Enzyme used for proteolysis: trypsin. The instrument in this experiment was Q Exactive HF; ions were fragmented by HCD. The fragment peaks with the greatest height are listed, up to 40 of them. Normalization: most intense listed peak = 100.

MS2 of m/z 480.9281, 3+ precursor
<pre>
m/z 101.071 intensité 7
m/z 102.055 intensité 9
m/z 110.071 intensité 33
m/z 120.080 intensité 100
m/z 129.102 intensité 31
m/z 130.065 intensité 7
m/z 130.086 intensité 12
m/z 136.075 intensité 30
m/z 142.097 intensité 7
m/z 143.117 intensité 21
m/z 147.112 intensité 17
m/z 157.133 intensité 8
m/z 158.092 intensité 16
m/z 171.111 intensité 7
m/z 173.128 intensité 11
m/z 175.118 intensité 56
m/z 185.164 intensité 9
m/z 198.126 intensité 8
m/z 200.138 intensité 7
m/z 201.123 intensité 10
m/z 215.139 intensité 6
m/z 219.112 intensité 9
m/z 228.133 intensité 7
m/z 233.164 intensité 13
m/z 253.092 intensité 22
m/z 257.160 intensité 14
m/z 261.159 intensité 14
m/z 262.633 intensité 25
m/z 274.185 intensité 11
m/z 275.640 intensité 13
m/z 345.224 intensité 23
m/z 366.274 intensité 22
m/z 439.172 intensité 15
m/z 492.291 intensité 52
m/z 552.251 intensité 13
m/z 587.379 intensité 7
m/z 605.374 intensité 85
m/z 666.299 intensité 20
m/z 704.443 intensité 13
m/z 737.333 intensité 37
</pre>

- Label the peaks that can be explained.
  120.080 [immonium F], 605.374 [y5], 175.118 [y1], 492.291 [y4], 737.333 [b6], 110.071 [immonium H], 345.224 [y3], 253.092 [b2], 143.117 [internal AV-CO], 666.299 [b5], 158.092 [y1-NH3], 439.172 [b3], 261.159 [internal LF], 257.160 [y2-NH3], 552.251 [b4], 233.164 [internal LF-CO], 704.443 [y6], 274.185 [y2], 219.112 [internal FA], 171.111 [internal AV], 200.138 [internal LN-CO], 228.133 [internal LN]

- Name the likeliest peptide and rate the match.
    HDWLNAVLFAVR, firm, 99%

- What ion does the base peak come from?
  m/z: 120.080 | Ion: immonium F | Description: the immonium ion of phenylalanine